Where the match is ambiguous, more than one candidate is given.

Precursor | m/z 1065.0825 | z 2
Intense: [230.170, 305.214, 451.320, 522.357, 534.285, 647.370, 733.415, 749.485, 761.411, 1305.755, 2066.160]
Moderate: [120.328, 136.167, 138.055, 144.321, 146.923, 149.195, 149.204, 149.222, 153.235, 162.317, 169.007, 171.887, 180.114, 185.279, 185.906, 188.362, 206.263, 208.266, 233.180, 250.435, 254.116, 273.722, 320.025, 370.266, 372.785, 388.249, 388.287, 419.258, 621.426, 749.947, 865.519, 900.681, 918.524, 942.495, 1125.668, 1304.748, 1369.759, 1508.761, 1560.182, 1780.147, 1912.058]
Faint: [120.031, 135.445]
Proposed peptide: [TMTpro]-NDLNPM[Oxidation]FLDQVAK[TMTpro]
Certainty: 0.99
Modifications: a TMTpro tag on the N-terminus, oxidation on M6 and a TMTpro tag on K13; Formula: C82[13C]14H155N19[15N]4O28S; Theoretical neutral mass: 2128.1484 Da; Mass error: +1.0 ppm; Share of listed intensity explained: 51%; Species: Mus musculus; Residues the ladder does not order: P5-D9
Ion assignments:
m/z 451.320: y1
m/z 522.357: y2
m/z 621.426: y3
m/z 749.485: y4
m/z 419.258: b1
m/z 534.285: b2
m/z 647.370: b3
m/z 761.411: b4
m/z 1304.748: y9-CH4SO
m/z 733.415: a4
m/z 305.214: tag ion

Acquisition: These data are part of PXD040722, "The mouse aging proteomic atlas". The sample under study is from Mus musculus. Conditions of this sample: strain: C57BL/6J; genotype: wild type; mixed in run: ages 6, 15, 24 and 30 months. The protease here was trypsin. Spectra were acquired on Orbitrap Fusion Lumos.